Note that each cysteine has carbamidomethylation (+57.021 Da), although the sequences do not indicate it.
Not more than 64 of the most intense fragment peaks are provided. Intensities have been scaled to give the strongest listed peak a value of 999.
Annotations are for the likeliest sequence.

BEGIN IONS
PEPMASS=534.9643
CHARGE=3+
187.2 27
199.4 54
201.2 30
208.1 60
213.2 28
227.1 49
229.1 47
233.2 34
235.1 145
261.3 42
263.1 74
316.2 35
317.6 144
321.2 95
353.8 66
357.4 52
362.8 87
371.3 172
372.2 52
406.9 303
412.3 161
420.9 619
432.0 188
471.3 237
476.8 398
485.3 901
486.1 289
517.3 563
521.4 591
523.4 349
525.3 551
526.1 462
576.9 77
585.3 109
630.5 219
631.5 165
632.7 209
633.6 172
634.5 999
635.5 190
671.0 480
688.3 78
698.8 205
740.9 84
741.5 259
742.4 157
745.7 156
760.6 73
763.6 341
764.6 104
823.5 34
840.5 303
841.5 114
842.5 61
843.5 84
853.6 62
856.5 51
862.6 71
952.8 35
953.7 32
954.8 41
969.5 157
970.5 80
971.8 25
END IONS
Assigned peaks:
  208.1 y2+ +GK[Label:2H(4)]
  321.2 y3+ +L
  521.4 y5+ +SL
  261.3 y5++
  634.5 y6+ +L
  763.6 y7+ +E
  862.6 y8+ +V
  432.0 y8++
  671.0 y12++
  263.1 b2+ +DF
  741.5 b6+
  371.3 b6++
  840.5 b7+ +V
  420.9 b7++
  969.5 b8+ +E
  485.3 b8++
  585.3 b10++ +LS
  698.8 b12++ +LL
  635.5 y6+ iso1
  742.4 b6+ iso1
  764.6 y7+ iso1
  841.5 b7+ iso1
  970.5 b8+ iso1
Peptide: DFNHINVELSLLGK[Label:2H(4)]
How sure: almost certain, 99%
Modified residues: a SILAC label on K14
Calculated mass: 1601.8715 Da
Intensity explained: 52%
Backbone bonds with an ion: 8 of 13
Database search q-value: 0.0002
From protein: Large ribosomal subunit protein uL6 (RPL9, P32969)
Protein positions: 37-50
Precursor neutral mass: 1601.871 Da
Order taken from the database: D1-F2, N3-N6, G13-K14

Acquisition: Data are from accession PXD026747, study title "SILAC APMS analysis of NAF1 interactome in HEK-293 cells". Sample: Homo sapiens. Conditions of this sample: strain: Flp-In T-REx 293; material: cells; time: 3 h induction. Proteins were subjected to digestion with trypsin. For these measurements the instrument was LTQ Orbitrap Elite. Fragment masses are of low resolution, good to about 0.5 m/z.